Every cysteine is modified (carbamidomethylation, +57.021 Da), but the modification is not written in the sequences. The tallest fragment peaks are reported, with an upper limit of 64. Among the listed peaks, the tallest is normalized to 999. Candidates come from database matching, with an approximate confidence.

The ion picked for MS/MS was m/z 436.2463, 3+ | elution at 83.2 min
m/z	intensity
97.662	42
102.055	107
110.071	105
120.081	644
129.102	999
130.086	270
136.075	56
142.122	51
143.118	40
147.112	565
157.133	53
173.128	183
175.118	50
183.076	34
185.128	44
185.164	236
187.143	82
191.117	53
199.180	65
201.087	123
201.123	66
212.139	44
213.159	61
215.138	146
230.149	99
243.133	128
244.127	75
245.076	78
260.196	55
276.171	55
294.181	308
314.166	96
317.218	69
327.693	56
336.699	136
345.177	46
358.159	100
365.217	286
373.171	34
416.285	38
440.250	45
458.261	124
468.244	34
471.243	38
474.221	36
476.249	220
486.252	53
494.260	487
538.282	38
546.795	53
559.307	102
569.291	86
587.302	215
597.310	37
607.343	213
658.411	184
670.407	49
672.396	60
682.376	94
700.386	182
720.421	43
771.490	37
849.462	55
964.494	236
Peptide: LTKDELIEAFK (99%)
Modified residues: none
Monoisotopic mass: 1305.7180 Da
Precursor mass error: -0.7 ppm
Cleavages seen: 9 of 10
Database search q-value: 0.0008
What each peak is: E immonium 102.055 | F immonium 120.081 | y1-H2O 129.102 | y1-NH3 130.086 | y1 147.112 | int. EA-H2O 183.076 | a2 187.143 | int. EA 201.087 | int. TK-H2O 212.139 | b2 215.138 | int. TK 230.149 | int. EL 243.133 | int. KD 244.127 | int. DE 245.076 | y2-H2O 276.171 | y2 294.181 | int. TKD 345.177 | int. DEL 358.159 | y3 365.217 | int. KDE 373.171 | b4-H2O 440.250 | b4 458.261 | int. DELI 471.243 | int. TKDE 474.221 | y4-H2O 476.249 | int. KDEL 486.252 | y4 494.260 | y9-NH3^2 538.282 | y9^2 546.795 | a5 559.307 | b5-H2O 569.291 | b5 587.302 | y5 607.343 | b6-H2O 682.376 | b6 700.386 | y6 720.421 | y7 849.462 | y8 964.494

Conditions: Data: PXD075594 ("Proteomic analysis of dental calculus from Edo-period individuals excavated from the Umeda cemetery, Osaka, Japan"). Conditions of this sample: organism: Homo sapiens; material: dental calculus (archaeological). Enzyme: trypsin. The instrument in this experiment was Q Exactive Plus; ions were fragmented by HCD.